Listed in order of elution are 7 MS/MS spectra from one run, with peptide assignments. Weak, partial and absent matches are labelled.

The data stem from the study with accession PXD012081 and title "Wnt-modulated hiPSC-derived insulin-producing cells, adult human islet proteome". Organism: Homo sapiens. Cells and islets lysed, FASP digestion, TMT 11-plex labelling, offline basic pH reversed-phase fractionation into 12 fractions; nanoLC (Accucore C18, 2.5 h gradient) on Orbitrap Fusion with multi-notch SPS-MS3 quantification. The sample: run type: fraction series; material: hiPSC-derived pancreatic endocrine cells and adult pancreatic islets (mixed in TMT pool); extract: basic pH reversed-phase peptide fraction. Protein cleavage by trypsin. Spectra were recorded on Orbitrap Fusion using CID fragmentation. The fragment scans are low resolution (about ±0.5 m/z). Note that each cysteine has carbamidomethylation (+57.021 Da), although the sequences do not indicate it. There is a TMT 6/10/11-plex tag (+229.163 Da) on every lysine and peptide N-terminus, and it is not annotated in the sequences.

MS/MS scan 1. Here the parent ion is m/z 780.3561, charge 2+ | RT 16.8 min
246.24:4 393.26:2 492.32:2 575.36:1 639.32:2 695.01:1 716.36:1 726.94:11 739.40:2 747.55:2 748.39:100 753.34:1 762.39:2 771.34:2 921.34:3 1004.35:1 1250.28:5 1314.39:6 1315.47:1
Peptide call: YVM[Oxidation]PSCESDAR, highly likely
Backbone bonds with an ion: 4 of 10
Fragment ions:
246.24 4 y2
393.26 2 b1
492.32 2 b2
575.36 1 ?
639.32 2 b3
695.01 1 ?
716.36 1 ?
726.94 11 ?
739.40 2 ?
747.55 2 ?
748.39 100 ?
753.34 1 ?
762.39 2 ?
771.34 2 prec-H2O²⁺
921.34 3 y8
1004.35 1 ?
1250.28 5 ?
1314.39 6 b9
1315.47 1 b9 M+1

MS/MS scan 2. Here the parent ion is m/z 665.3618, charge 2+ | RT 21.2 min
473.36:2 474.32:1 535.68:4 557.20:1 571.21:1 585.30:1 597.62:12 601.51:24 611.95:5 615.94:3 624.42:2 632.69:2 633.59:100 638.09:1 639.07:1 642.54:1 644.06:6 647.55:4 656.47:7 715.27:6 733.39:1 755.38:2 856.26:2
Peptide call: SLM[Oxidation]ETM[Oxidation]K, about even
Fragment ions:
473.36 2 ?
474.32 1 ?
535.68 4 ?
557.20 1 ?
571.21 1 ?
585.30 1 ?
597.62 12 ?
601.51 24 ?
611.95 5 ?
615.94 3 ?
624.42 2 y3
632.69 2 ?
633.59 100 ?
638.09 1 ?
639.07 1 ?
642.54 1 ?
644.06 6 ?
647.55 4 ?
656.47 7 prec-H2O²⁺
715.27 6 ?
733.39 1 ?
755.38 2 ?
856.26 2 ?

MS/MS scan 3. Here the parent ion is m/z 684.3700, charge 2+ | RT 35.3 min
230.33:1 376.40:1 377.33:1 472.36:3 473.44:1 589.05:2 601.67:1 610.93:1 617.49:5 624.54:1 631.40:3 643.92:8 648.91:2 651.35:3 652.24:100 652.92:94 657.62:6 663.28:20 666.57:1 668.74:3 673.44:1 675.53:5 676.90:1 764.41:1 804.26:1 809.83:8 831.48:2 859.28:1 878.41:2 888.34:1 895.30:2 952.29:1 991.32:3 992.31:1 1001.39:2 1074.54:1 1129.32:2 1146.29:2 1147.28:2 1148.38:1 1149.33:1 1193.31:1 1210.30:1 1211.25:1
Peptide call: M[Oxidation]LNYQGLQR, highly likely
Backbone bonds with an ion: 1 of 8
Fragment ions:
230.33 1 ?
376.40 1 ?
377.33 1 ?
472.36 3 b2-H2O
473.44 1 b2-H2O M+1
589.05 2 ?
601.67 1 ?
610.93 1 ?
617.49 5 ?
624.54 1 ?
631.40 3 ?
643.92 8 ?
648.91 2 ?
651.35 3 ?
652.24 100 ?
652.92 94 ?
657.62 6 ?
663.28 20 ?
666.57 1 ?
668.74 3 ?
673.44 1 ?
675.53 5 prec-H2O²⁺
676.90 1 ?
764.41 1 ?
804.26 1 ?
809.83 8 ?
831.48 2 ?
859.28 1 ?
878.41 2 ?
888.34 1 ?
895.30 2 ?
952.29 1 ?
991.32 3 y8
992.31 1 y8 M+1
1001.39 2 ?
1074.54 1 ?
1129.32 2 ?
1146.29 2 ?
1147.28 2 ?
1148.38 1 ?
1149.33 1 ?
1193.31 1 ?
1210.30 1 ?
1211.25 1 ?

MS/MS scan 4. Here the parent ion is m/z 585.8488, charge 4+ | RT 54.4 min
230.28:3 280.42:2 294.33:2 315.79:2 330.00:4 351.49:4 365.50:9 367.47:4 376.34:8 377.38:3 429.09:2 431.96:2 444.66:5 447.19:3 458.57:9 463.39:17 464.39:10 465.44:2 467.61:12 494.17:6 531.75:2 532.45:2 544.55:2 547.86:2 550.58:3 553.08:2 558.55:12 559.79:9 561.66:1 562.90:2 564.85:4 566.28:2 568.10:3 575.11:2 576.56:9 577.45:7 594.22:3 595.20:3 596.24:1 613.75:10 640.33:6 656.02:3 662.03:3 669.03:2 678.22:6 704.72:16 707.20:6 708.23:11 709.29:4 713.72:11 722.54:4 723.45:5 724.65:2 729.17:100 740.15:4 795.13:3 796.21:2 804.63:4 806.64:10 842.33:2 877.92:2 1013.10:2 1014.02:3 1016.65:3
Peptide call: KAAWAEYEAEKK, almost certain
Backbone bonds with an ion: 7 of 11
Fragment ions:
230.28 3 ?
280.42 2 ?
294.33 2 ?
315.79 2 ?
330.00 4 ?
351.49 4 ?
365.50 9 b3²⁺
367.47 4 ?
376.34 8 y1
377.38 3 y1 M+1
429.09 2 ?
431.96 2 ?
444.66 5 ?
447.19 3 ?
458.57 9 b4²⁺
463.39 17 ?
464.39 10 ?
465.44 2 ?
467.61 12 y4²⁺
494.17 6 ?
531.75 2 ?
532.45 2 ?
544.55 2 ?
547.86 2 ?
550.58 3 ?
553.08 2 ?
558.55 12 b6²⁺
559.79 9 ?
561.66 1 ?
562.90 2 ?
564.85 4 ?
566.28 2 ?
568.10 3 ?
575.11 2 ?
576.56 9 ?
577.45 7 ?
594.22 3 ?
595.20 3 ?
596.24 1 ?
613.75 10 y6²⁺
640.33 6 ?
656.02 3 ?
662.03 3 ?
669.03 2 ?
678.22 6 ?
704.72 16 b8²⁺ or y8-H2O²⁺
707.20 6 ?
708.23 11 ?
709.29 4 ?
713.72 11 y8²⁺
722.54 4 ?
723.45 5 ?
724.65 2 ?
729.17 100 b3
740.15 4 b9²⁺
795.13 3 ?
796.21 2 ?
804.63 4 b10²⁺
806.64 10 y9²⁺
842.33 2 ?
877.92 2 ?
1013.10 2 ?
1014.02 3 ?
1016.65 3 ?

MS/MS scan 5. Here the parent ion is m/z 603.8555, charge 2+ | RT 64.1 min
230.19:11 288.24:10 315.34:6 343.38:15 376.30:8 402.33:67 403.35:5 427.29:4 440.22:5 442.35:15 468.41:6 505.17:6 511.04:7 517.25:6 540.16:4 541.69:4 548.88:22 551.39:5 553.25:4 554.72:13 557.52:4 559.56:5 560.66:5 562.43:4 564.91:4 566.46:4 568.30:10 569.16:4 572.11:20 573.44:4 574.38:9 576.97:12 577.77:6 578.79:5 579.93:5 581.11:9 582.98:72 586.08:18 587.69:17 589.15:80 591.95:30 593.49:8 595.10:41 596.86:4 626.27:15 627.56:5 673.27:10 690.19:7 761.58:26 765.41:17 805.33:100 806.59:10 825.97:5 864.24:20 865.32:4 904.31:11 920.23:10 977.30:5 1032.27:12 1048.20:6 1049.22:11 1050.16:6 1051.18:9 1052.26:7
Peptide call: LVFTDVQR, almost certain
Backbone bonds with an ion: 7 of 7
Fragment ions:
230.19 11 ?
288.24 10 ?
315.34 6 a1
343.38 15 b1
376.30 8 ?
402.33 67 y3
403.35 5 y3 M+1
427.29 4 ?
440.22 5 ?
442.35 15 b2
468.41 6 ?
505.17 6 ?
511.04 7 ?
517.25 6 y4
540.16 4 ?
541.69 4 ?
548.88 22 ?
551.39 5 ?
553.25 4 ?
554.72 13 ?
557.52 4 ?
559.56 5 ?
560.66 5 ?
562.43 4 ?
564.91 4 ?
566.46 4 ?
568.30 10 ?
569.16 4 ?
572.11 20 ?
573.44 4 ?
574.38 9 ?
576.97 12 ?
577.77 6 ?
578.79 5 ?
579.93 5 ?
581.11 9 ?
582.98 72 ?
586.08 18 ?
587.69 17 ?
589.15 80 b3
591.95 30 ?
593.49 8 ?
595.10 41 prec-H2O²⁺
596.86 4 ?
626.27 15 ?
627.56 5 ?
673.27 10 ?
690.19 7 b4
761.58 26 ?
765.41 17 y6
805.33 100 b5
806.59 10 ?
825.97 5 ?
864.24 20 y7
865.32 4 y7 M+1
904.31 11 b6
920.23 10 ?
977.30 5 ?
1032.27 12 b7
1048.20 6 ?
1049.22 11 ?
1050.16 6 ?
1051.18 9 ?
1052.26 7 ?

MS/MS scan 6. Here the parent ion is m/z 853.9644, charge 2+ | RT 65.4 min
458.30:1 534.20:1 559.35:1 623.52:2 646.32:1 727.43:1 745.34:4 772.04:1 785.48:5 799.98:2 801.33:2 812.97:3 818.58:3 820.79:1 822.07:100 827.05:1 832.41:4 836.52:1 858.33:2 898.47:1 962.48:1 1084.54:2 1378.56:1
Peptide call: VESTVIPESTIM[Oxidation]R, highly likely
Backbone bonds with an ion: 3 of 12
Fragment ions:
458.30 1 ?
534.20 1 ?
559.35 1 ?
623.52 2 ?
646.32 1 ?
727.43 1 ?
745.34 4 b5
772.04 1 ?
785.48 5 ?
799.98 2 ?
801.33 2 ?
812.97 3 ?
818.58 3 ?
820.79 1 ?
822.07 100 ?
827.05 1 ?
832.41 4 y7-NH3
836.52 1 ?
858.33 2 b6
898.47 1 ?
962.48 1 ?
1084.54 2 b8
1378.56 1 ?

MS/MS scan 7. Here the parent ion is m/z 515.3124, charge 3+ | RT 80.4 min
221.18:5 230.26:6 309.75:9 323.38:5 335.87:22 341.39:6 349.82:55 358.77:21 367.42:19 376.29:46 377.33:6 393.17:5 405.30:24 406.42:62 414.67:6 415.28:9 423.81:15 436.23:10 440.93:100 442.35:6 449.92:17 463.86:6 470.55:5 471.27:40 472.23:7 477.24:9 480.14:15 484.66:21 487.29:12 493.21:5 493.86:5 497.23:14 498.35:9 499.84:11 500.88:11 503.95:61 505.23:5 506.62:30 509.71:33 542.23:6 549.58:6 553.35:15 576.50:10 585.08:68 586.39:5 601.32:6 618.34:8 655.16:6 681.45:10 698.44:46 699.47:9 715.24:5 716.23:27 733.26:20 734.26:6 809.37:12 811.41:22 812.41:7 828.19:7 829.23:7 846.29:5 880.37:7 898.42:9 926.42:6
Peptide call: LQNIIDNQK, almost certain
Backbone bonds with an ion: 7 of 8
Fragment ions:
221.18 5 ?
230.26 6 ?
309.75 9 y3²⁺
323.38 5 ?
335.87 22 ?
341.39 6 ?
349.82 55 b4²⁺
358.77 21 ?
367.42 19 y4²⁺
376.29 46 y1
377.33 6 y1 M+1
393.17 5 ?
405.30 24 ?
406.42 62 b5²⁺
414.67 6 ?
415.28 9 ?
423.81 15 y5²⁺
436.23 10 ?
440.93 100 ?
442.35 6 ?
449.92 17 ?
463.86 6 b6²⁺
470.55 5 ?
471.27 40 b2
472.23 7 b2 M+1
477.24 9 ?
480.14 15 y6²⁺
484.66 21 ?
487.29 12 y2-NH3
493.21 5 ?
493.86 5 ?
497.23 14 ?
498.35 9 ?
499.84 11 ?
500.88 11 ?
503.95 61 y2
505.23 5 ?
506.62 30 ?
509.71 33 ?
542.23 6 ?
549.58 6 ?
553.35 15 ?
576.50 10 ?
585.08 68 b8²⁺ or b3
586.39 5 ?
601.32 6 ?
618.34 8 y3
655.16 6 ?
681.45 10 ?
698.44 46 b4
699.47 9 b4 M+1
715.24 5 ?
716.23 27 ?
733.26 20 y4
734.26 6 y4 M+1
809.37 12 ?
811.41 22 b5
812.41 7 b5 M+1
828.19 7 ?
829.23 7 ?
846.29 5 y5
880.37 7 ?
898.42 9 ?
926.42 6 b6